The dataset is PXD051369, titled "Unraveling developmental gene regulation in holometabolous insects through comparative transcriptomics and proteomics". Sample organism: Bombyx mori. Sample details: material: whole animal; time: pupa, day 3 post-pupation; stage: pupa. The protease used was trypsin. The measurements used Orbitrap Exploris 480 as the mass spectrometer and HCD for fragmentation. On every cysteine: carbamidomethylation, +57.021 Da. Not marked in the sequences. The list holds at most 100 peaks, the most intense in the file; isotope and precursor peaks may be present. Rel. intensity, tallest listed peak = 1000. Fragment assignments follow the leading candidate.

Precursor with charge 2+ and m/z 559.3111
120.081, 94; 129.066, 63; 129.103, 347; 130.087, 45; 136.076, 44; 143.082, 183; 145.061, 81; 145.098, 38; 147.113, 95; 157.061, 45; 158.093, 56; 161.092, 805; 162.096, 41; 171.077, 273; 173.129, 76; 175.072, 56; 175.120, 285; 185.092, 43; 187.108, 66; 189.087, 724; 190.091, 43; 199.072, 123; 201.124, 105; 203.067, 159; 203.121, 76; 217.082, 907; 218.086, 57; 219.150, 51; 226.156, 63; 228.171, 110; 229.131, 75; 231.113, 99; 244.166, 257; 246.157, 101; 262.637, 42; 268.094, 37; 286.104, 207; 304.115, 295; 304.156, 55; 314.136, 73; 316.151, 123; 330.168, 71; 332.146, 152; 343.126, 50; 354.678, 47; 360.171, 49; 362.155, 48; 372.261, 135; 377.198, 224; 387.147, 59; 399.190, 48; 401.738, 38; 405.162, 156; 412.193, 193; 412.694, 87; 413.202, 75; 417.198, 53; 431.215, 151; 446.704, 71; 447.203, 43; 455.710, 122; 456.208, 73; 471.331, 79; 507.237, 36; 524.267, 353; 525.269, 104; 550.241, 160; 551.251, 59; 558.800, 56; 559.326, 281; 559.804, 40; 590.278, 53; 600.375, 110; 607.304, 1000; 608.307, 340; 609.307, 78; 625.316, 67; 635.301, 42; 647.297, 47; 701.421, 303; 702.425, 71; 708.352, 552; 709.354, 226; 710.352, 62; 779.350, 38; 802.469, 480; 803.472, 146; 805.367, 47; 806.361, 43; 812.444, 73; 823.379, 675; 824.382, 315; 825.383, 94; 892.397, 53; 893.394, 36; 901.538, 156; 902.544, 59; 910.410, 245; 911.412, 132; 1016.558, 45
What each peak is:
| m/z | ion |
|---|---|
| 147.113 | y1 +K |
| 244.166 | y2 +P |
| 372.261 | y3 +K |
| 471.331 | y4 +V |
| 600.375 | y5 +E |
| 701.421 | y6 +T |
| 802.469 | y7 +T |
| 401.738 | y7 2+ |
| 901.538 | y8 +V |
| 1016.558 | y9 +D |
| 217.082 | b2 +TD |
| 316.151 | b3 +V |
| 417.198 | b4 +T |
| 129.103 | y1-H2O |
| 130.087 | y1-NH3 |
| 226.156 | y2-H2O |
| 199.072 | b2-H2O |
| 399.190 | b4-H2O |
| 189.087 | a2 |
| 314.136 | internal-TTE-H2O |
| 330.168 | internal-TEV |
| 332.146 | internal-TTE |
| 431.215 | internal-VTTE |
| 190.091 | a2 isotope |
| 218.086 | b2 isotope |
| 702.425 | y6 isotope |
| 803.472 | y7 isotope |
| 902.544 | y8 isotope |
Putative IDs:
1) TDVTTEVKPK | 99%
Mods: none | Formula: C48H84N12O18 | Calculated mass: 1116.6027 Da | Error: +4.5 ppm | Share of listed intensity explained: 33%